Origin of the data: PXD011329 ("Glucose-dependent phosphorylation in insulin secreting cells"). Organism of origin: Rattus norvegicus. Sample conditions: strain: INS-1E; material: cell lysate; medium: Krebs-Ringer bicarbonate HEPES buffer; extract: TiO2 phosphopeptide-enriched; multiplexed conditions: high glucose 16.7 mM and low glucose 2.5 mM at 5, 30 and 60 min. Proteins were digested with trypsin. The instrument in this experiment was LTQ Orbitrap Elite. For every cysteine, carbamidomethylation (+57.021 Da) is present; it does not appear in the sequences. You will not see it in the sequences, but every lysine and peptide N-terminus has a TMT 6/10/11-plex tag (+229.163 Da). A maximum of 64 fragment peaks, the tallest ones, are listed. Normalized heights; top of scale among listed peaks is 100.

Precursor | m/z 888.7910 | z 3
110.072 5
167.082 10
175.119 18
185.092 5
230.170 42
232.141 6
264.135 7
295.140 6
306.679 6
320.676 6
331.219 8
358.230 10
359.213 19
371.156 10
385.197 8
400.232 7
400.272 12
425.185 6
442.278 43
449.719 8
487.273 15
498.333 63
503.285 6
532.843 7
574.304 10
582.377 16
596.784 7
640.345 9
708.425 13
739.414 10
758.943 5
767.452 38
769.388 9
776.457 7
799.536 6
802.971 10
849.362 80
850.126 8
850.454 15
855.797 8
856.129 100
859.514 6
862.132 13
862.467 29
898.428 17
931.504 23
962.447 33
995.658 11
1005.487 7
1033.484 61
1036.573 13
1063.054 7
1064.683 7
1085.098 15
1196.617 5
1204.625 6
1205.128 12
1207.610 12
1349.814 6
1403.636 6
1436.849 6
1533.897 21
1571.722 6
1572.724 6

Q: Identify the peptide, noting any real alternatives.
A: EQSCDLAPSGEVS(ph)PVKPLGR
How sure: almost certain, 99%

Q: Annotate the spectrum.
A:
  175.12 y1
  232.14 y2
  442.28 y4
  799.54 y5
  400.27 y5^2
  995.66 y7
  498.33 y7^2
  769.39 y19^3
  359.21 b1
  487.27 b2
  574.30 b3
  849.36 b5
  962.45 b6
  1033.48 b7
  1403.64 b11
  1064.68 y8-H3PO4
  532.84 y8-H3PO4^2
  582.38 y9-H3PO4^2
  1349.81 y11-H3PO4
  1436.85 y12-H3PO4
  1533.90 y13-H3PO4
  767.45 y13-H3PO4^2
  802.97 y14-H3PO4^2
  859.51 y15-H3PO4^2
  1571.72 b13-H3PO4
  1063.05 b16-H3PO4^2
  331.22 a1
  1005.49 a7
  856.13 p-H3PO4^3
  167.08 internal-PS-H2O
  185.09 internal-PS
  371.16 internal-PSGE
  230.17 tag ion
  1572.72 b13-H3PO4+i